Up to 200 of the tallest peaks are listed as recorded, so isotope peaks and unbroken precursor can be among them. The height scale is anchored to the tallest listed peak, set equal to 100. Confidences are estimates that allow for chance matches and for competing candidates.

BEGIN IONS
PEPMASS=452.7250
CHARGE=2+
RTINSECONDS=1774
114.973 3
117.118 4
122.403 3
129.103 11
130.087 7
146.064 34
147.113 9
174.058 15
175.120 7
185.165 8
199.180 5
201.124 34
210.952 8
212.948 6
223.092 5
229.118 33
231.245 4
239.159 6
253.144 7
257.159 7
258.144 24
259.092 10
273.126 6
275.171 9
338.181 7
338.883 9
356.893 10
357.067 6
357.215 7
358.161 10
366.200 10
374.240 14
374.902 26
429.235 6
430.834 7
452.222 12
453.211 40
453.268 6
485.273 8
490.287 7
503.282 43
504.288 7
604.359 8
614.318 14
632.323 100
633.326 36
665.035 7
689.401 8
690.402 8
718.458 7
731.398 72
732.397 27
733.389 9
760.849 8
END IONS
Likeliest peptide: (ac)-MVEEVQK [confident, 99%]
Modified residues: acetylation on the N-terminus
Calculated monoisotopic mass: 903.4372 Da
Protein: Pleiotropic regulator 1 (PLRG1, O43660)
Protein positions: 1-7
Residues whose order the peaks leave open: none
Peak identities:
- 129.103: y1-H2O
- 130.087: y1-NH3
- 146.064: a1
- 147.113: y1
- 174.058: b1
- 201.124: internal-VE-CO
- 229.118: internal-VE
- 257.159: y2-H2O
- 258.144: y2-NH3
- 259.092: internal-EE
- 273.126: b2
- 275.171: y2
- 357.215: y3-NH3
- 358.161: internal-VEE
- 366.200: y6^2
- 374.240: y3
- 485.273: y4-H2O
- 503.282: y4
- 504.288: y4 iso1
- 614.318: y5-H2O
- 632.323: y5
- 633.326: y5 iso1
- 731.398: y6
- 732.397: y6 iso1

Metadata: The material is from Homo sapiens. Peptides were produced with trypsin as the protease. Which fragmentation method? HCD.